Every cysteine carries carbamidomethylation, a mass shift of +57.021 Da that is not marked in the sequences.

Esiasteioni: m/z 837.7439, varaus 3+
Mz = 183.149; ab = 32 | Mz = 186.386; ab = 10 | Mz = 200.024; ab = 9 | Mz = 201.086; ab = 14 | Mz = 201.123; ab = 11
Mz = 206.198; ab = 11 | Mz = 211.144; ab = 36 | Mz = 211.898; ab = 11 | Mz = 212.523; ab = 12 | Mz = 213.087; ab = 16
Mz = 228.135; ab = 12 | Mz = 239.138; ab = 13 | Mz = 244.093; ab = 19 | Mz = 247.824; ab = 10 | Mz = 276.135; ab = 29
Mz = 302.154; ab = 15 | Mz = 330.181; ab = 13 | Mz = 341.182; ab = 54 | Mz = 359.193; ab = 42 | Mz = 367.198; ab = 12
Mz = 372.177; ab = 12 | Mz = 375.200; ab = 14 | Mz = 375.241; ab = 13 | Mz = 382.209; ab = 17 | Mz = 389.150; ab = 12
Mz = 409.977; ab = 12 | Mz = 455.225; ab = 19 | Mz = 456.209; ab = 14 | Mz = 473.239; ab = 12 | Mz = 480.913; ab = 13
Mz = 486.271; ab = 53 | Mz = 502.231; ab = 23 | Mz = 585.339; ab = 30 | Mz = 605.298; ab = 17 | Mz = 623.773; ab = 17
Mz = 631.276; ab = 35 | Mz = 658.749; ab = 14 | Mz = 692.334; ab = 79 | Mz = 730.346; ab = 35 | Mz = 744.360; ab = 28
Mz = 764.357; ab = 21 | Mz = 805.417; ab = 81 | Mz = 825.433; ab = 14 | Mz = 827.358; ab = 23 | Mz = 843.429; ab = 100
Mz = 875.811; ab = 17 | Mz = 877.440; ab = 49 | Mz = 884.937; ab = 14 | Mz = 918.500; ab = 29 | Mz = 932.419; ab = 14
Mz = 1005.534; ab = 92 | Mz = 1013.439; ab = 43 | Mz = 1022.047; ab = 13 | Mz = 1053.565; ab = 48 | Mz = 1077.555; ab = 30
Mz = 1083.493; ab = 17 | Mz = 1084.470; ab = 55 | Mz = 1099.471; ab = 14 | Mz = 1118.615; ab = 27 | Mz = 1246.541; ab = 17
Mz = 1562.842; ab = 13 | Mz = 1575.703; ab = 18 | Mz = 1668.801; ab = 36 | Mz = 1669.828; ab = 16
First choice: IGMAEEIVPLFQVAWN[-17.0265]DAANPDK
Probability: 75%
Other possibilities: none found
Labelled peaks:
302.154 b3
341.182 y3-H2O
359.193 y3
372.177 int(EEI)
375.200 int(FQV)
389.150 int(GMAE)
455.225 y4-H2O
456.209 y4-NH3
473.239 y4
486.271 int(PLFQ)
502.231 b5
585.339 int(PLFQV)
631.276 b6
744.360 b7
827.358 y8
843.429 b8
1013.439 y9
1053.565 b10
1084.470 y10
1668.801 y15

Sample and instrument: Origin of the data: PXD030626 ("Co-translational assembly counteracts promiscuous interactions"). Species sampled: Saccharomyces cerevisiae. The sample: material: affinity pull-down eluate. Proteolysis was carried out with trypsin. The experiment used Orbitrap Fusion Lumos as its mass spectrometer. Multiply charged fragments may be listed at their singly charged m/z, since the data were charge-deconvoluted.